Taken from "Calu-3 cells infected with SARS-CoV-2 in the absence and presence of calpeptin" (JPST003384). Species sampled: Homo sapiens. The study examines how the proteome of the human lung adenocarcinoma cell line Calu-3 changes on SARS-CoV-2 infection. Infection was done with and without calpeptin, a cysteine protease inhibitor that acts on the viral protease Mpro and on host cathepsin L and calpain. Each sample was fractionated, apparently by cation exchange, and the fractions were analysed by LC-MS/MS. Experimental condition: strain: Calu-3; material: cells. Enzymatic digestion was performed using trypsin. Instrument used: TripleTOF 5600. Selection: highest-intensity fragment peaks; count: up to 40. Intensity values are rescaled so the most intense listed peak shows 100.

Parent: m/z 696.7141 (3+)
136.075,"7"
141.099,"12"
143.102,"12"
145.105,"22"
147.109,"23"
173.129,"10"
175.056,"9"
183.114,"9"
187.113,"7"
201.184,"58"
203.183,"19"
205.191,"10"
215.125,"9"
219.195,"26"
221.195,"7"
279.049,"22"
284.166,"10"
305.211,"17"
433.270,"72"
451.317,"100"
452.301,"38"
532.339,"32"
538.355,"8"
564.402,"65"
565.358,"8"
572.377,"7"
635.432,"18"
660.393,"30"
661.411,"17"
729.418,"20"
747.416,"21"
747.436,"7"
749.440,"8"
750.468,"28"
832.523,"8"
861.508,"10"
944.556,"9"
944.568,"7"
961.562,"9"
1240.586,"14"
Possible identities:
1. [iTRAQ8plex]-QVQSLTC[Methylthio]EVDALK[iTRAQ8plex] (99%)
Formula: C75[13C]14H154N22[15N]2O28S2
Mass error: -0.6 ppm
Intensity explained: 51%
Bonds covered: 9 of 12
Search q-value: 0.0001
Source protein: Vimentin (VIM, P08670)
Residues: 322-334
Precursor neutral mass: 2087.120 Da
Peaks accounted for: 451.317 = y1, 564.402 = y2, 635.432 = y3, 750.468 = y4, 433.270 = b1, 532.339 = b2, 660.393 = b3, 747.436 = b4, 961.562 = b6, 729.418 = b4-H2O, 279.049 = int C[Methylthio]E, 305.211 = cleaved tag